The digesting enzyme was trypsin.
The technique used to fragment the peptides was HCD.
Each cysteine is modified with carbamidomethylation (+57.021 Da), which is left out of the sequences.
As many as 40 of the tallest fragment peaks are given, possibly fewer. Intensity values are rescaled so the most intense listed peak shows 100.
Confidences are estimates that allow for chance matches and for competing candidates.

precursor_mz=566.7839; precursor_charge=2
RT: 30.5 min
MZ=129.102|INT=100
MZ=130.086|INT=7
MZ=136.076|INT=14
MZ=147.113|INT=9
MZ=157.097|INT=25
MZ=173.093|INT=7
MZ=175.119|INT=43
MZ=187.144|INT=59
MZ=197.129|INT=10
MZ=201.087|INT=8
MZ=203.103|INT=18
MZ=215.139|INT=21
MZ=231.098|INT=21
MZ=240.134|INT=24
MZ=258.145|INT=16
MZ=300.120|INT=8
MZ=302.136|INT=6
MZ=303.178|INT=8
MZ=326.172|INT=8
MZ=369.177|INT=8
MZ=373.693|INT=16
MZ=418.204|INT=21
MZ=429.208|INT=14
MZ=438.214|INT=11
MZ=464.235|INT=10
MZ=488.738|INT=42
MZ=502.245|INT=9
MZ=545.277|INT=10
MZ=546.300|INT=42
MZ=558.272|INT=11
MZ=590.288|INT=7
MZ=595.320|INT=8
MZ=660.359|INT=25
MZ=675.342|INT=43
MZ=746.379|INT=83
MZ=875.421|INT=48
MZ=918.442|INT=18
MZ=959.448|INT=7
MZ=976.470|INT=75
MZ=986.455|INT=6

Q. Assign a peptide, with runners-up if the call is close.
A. (carb)-ITEAEKNER 99%

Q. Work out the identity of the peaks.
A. a1 = 129.102, b1 = 157.097, internal EA-28 = 173.093, y1 = 175.119, internal EA = 201.087, internal TE-28 = 203.103, internal TE = 231.098, b2-18 = 240.134, b2 = 258.145, internal TEA = 302.136, b3-18 = 369.177, y6^2 = 373.693, y3 = 418.204, y7-18^2 = 429.208, y7^2 = 438.214, y8^2 = 488.738, y4 = 546.300, prec-17^2 = 558.272, y5 = 675.342, y6 = 746.379, y7 = 875.421, y8-17 = 959.448, y8 = 976.470

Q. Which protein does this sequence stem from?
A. Ezrin (EZR, P15311), residues 518 to 526.

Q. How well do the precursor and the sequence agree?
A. Against the calculated m/z of 566.7833, the error is +1.1 ppm.

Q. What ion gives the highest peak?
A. The identity of the m/z 129.102 peak is a1: the first residue (I), charge 1+, minus CO.

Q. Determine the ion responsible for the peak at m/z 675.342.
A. m/z 675.342 corresponds to y5, i.e. the last 5 residues (EKNER), charge 1+.